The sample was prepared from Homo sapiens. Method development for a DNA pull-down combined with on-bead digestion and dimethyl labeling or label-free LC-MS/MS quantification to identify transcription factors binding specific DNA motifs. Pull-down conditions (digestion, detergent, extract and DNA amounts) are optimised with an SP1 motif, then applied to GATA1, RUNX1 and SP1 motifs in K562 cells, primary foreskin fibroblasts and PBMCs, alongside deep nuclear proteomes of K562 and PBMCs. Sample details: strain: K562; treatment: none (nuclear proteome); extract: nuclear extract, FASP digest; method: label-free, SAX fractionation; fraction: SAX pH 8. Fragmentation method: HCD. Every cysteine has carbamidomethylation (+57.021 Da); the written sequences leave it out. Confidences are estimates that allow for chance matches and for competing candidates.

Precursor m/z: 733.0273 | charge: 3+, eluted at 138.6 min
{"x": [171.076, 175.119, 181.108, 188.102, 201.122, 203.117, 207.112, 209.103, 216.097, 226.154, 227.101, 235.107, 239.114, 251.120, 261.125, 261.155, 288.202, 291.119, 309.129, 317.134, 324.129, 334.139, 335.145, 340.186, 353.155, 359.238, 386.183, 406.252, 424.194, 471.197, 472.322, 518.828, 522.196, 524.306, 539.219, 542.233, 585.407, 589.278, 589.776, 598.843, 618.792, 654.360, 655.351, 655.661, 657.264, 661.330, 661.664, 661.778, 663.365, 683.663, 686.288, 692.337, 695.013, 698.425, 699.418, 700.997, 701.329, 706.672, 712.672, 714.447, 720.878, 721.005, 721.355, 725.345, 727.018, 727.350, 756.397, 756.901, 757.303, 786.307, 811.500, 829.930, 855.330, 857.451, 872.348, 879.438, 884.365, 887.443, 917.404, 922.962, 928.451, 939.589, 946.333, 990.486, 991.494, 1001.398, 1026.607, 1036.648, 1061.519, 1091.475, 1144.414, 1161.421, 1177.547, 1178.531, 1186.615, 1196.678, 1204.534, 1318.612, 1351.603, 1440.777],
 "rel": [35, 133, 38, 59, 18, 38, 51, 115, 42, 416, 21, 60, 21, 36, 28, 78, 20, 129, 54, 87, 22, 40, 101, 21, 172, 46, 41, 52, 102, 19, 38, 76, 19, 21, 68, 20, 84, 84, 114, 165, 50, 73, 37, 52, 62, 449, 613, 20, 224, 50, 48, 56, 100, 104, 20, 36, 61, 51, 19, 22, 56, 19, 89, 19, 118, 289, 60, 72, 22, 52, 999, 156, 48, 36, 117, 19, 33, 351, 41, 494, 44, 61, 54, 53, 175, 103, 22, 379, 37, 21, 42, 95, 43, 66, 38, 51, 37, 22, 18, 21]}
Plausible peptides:
1) NTHADFADECPKPELLAIR 0.99
Molecular formula: C95H149N27O31S
Monoisotopic mass: 2196.0634 Da
Precursor error: -1.5 ppm
Share of listed intensity explained: 76%
Order taken from the database: none
Peak labels: 175.119 -> y1, 181.108 -> internal-HA-CO, 188.102 -> a2, 209.103 -> internal-HA, 216.097 -> b2, 226.154 -> internal-PK, 227.101 -> internal-PE, 239.114 -> internal-TH, 288.202 -> y2, 324.129 -> internal-HAD, 334.139 -> internal-ADF, 335.145 -> b3-H2O, 340.186 -> internal-PEL, 353.155 -> b3, 359.238 -> y3, 386.183 -> internal-CPK, 406.252 -> y7++, 424.194 -> b4, 471.197 -> internal-HADF, 472.322 -> y4, 518.828 -> y9++, 522.196 -> b5-NH3, 524.306 -> internal-PELLA, 539.219 -> b5, 585.407 -> y5, 598.843 -> y10++, 654.360 -> y11-H2O++, 661.330 -> y17+++, 661.664 -> y17+++ isotope, 663.365 -> y11++, 686.288 -> b6, 695.013 -> y18+++, 714.447 -> y6, 720.878 -> y12++, 727.018 -> precursor-H2O+++, 727.350 -> precursor-NH3+++, 756.397 -> y13++, 756.901 -> y13++ isotope, 811.500 -> y7, 829.930 -> y14++, 855.330 -> b8-NH3, 872.348 -> b8, 887.443 -> y15++, 922.962 -> y16++, 939.589 -> y8, 991.494 -> y17++, 1001.398 -> b9, 1036.648 -> y9, 1161.421 -> b10, 1196.678 -> y10